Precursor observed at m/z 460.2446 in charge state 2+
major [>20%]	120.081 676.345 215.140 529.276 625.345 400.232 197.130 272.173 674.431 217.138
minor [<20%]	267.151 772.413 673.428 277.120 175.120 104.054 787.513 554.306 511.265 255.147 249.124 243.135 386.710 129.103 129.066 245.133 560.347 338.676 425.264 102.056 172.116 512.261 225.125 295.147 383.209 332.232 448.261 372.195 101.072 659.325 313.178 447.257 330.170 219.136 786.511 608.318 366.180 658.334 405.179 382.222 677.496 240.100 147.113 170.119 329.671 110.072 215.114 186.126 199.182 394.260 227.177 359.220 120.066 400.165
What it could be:
1. EIFEQPR selected as M+1: 0.90
2. FFAEHIR: 0.05
The evidence is split between these peptides.
Modified residues: none
Molecular formula: C41H63N11O13
Backbone bonds with an ion: 5 of 6
Ions assigned (first sequence): 120.081 [imm F]; 676.345 [y5]; 215.140 [a2]; 529.276 [y4]; 400.232 [y3]; 272.173 [y2]; 277.120 [int. FE]; 175.120 [y1]; 511.265 [y4-H2O]; 255.147 [y2-NH3]; 249.124 [int. FE-CO]; 243.135 [b2]; 338.676 [y5(2+)]; 102.056 [a1]; 225.125 [b2-H2O]; 383.209 [y3-NH3]; 372.195 [b3-H2O]; 101.072 [imm Q]; 330.170 [y5-H2O(2+) 13C]; 658.334 [y5-H2O]; 405.179 [int. FEQ]; 382.222 [y3-H2O]; 329.671 [y5-H2O(2+)]
Likely interfering peptide: MLLIDGKK, charge 2, m/z 459.28; its peaks: 147.113 [y1]; 245.133 [b2]; 332.232 [y3]; 447.257 [y4]; 560.347 [y5]; 673.428 [y6]; 786.511 [y7]

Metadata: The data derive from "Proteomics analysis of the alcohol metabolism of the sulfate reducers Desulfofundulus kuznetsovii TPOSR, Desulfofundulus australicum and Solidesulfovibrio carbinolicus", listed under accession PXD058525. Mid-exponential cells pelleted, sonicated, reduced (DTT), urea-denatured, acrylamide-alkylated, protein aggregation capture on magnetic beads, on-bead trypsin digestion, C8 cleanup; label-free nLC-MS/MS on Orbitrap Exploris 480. Recorded for this sample: material: cells; genotype: wild type; treatment: electron donor: ethanol; dose: 20 mM; medium: sulfate basal medium with cobalt and vitamin B12; time: mid-exponential phase. The peptides result from digestion with trypsin. Mass spectrometer Orbitrap Exploris 480, fragmentation HCD.